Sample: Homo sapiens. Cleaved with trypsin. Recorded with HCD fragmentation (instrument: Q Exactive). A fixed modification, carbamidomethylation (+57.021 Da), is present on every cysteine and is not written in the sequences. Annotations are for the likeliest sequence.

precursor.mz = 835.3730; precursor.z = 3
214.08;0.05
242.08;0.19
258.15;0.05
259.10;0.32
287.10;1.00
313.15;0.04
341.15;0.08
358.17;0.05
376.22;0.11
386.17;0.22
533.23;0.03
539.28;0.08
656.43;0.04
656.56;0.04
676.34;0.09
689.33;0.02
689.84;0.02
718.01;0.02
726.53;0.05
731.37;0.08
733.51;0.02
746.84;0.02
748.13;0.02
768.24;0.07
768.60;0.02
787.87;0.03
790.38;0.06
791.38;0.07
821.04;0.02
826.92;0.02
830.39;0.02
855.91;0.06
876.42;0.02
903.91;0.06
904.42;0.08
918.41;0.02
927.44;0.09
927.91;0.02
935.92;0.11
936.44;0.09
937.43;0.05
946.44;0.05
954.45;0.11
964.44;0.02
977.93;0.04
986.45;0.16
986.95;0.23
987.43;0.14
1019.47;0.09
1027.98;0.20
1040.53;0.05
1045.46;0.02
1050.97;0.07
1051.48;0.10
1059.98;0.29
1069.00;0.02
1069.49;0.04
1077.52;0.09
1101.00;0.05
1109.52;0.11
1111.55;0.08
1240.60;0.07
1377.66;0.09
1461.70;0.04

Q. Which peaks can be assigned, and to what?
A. 258.15 is y(2)-NH3 | 376.22 is y(3) | 539.28 is y(4) | 676.34 is y(5) | 689.33 is y(11)^2 | 689.84 is y(11)^2+i | 790.38 is y(6) | 855.91 is y(14)^2 | 903.91 is y(15)-CH4SO^2 | 904.42 is y(15)-CH4SO^2+i | 927.44 is y(7) | 935.92 is y(15)^2 | 1040.53 is y(8) | 1111.55 is y(9) | 1240.60 is y(10) | 1377.66 is y(11)

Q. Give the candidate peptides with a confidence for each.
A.
#1 EGNVFSCSVM[+15.9949]HEALHNHYTQK (prob. 99%)

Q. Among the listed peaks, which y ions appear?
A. y3, y4, y5, y6, y7, y8, y9, y10, y11, y14 and y15.